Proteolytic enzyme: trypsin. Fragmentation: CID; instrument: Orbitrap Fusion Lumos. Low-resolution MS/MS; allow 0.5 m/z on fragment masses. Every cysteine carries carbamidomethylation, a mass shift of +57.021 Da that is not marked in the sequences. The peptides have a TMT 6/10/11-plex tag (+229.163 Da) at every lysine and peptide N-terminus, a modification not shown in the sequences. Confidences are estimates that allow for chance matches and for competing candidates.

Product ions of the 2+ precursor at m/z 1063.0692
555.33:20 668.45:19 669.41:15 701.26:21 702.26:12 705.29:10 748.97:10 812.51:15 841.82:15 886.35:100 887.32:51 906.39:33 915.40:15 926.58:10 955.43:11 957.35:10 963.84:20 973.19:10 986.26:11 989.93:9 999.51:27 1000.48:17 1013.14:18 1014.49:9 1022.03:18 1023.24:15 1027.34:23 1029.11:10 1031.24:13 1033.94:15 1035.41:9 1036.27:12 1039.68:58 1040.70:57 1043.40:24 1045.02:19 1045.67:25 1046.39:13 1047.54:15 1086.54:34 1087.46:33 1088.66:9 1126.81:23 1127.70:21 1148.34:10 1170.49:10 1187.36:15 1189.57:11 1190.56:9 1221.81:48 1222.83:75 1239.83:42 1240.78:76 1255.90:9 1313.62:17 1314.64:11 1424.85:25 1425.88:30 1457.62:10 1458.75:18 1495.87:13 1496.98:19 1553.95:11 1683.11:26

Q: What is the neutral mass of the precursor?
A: 2124.124 Da. Working: subtract the proton mass 1.00728 from the m/z, then multiply by 2.

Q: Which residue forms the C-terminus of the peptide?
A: Y (tyrosine).

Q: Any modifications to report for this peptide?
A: Negative.

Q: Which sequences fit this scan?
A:
  VLILGSGGLSIGQAGEFDY [99%]

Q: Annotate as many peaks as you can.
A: 555.33 [b(3)] | 668.45 [b(4)] | 701.26 [y(6)] | 702.26 [y(6) isotope] | 812.51 [b(6)] | 886.35 [y(8)] | 887.32 [y(8) isotope] | 926.58 [b(8)] | 999.51 [y(9)] | 1000.48 [y(9) isotope] | 1039.68 [b(9)] | 1086.54 [y(10)] | 1126.81 [b(10)] | 1127.70 [b(10) isotope] | 1221.81 [b(11)-H2O] | 1239.83 [b(11)] | 1313.62 [y(13)] | 1314.64 [y(13) isotope] | 1424.85 [b(13)] | 1457.62 [y(15)] | 1495.87 [b(14)]

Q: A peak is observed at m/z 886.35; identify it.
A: The ion observed at m/z 886.35 is y(8). It represents the last 8 residues (GQAGEFDY), charge 1+.

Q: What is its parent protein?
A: Carbamoyl-phosphate synthase [ammonia], mitochondrial (Cps1, P07756), residues 425 to 443 (other genes whose proteins hold it: 1).